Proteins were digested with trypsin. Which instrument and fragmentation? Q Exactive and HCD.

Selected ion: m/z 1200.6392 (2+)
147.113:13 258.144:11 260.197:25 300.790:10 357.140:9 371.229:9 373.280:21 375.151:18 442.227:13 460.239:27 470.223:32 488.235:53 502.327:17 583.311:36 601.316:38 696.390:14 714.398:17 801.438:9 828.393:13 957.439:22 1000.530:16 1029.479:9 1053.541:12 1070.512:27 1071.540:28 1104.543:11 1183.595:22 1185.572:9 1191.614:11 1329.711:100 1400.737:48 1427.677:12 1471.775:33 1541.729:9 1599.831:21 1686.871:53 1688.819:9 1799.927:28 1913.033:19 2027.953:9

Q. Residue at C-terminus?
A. K, lysine.

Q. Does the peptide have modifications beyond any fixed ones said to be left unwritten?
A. Yes. Reportable: carbamidomethylation on C16.

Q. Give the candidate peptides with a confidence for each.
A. ETSGIILSQAAPKEEC[Carbamidomethyl]ALEIIK (0.99)

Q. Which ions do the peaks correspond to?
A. 147.113 y1, 258.144 internal-KE, 260.197 y2, 357.140 b4-H2O, 371.229 internal-SGII, 373.280 y3, 375.151 b4, 460.239 a5, 470.223 b5-H2O, 488.235 b5, 502.327 y4, 583.311 b6-H2O, 601.316 b6, 696.390 b7-H2O, 714.398 b7, 801.438 b8, 1000.530 b10, 1053.541 b11-H2O, 1104.543 y9, 1191.614 prec-H2O²⁺, 1329.711 y11, 1400.737 y12, 1471.775 y13, 1599.831 y14, 1686.871 y15, 1799.927 y16, 1913.033 y17

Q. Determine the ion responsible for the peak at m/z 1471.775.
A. m/z 1471.775 is labelled y13, which refers to the last 13 residues (AAPKEECALEIIK), charge 1+.